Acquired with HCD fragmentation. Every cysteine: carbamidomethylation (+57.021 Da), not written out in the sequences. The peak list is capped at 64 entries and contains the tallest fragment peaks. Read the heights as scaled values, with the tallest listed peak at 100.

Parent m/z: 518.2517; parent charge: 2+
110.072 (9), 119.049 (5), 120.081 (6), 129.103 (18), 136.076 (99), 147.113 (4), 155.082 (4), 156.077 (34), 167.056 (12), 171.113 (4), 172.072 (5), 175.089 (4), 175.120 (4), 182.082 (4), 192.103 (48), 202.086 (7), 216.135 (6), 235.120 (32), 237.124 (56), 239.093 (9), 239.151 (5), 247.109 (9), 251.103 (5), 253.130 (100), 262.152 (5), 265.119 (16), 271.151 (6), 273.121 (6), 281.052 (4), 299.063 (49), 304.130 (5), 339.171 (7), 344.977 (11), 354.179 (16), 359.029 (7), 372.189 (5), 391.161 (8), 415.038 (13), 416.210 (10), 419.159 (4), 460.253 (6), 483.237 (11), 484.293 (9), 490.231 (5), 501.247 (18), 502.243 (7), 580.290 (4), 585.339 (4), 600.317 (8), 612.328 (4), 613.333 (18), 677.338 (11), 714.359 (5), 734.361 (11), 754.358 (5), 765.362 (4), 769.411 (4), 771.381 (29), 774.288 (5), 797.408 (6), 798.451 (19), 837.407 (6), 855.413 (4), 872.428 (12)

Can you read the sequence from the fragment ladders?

Since the precursor at m/z 518.2517 has charge 2+, its neutral mass is 1034.489 Da.

Starting from water plus a proton (19.018), the y series reads from the C-terminus:
y1 156.077: +137.059 = H
y2 253.130: +97.053 = P
y3 354.179: +101.049 = T
y4 501.247: +147.068 = F
y5 600.317: +99.070 = V
y6 714.359: +114.042 = N
y7 771.381: +57.022 = G
y8 872.428: +101.047 = T
MH+ exceeds the last y ion by 163.07, corresponding to Y

The match is the peptide YTGNVFTPH. Its calculated mass is 1034.482 Da.

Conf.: very high
Annotated peaks:
110.072 Imm-H
120.081 Imm-F
136.076 Imm-Y
156.077 y1
172.072 int GN
235.120 y2-H2O
237.124 a2
247.109 b2-H2O
253.130 y2
265.119 b2
273.121 int TGN
304.130 b3-H2O
354.179 y3
372.189 int TGNV
419.159 b4-NH3
483.237 y4-H2O
501.247 y4
600.317 y5
714.359 y6
754.358 y7-NH3
765.362 b7-H2O
771.381 y7
872.428 y8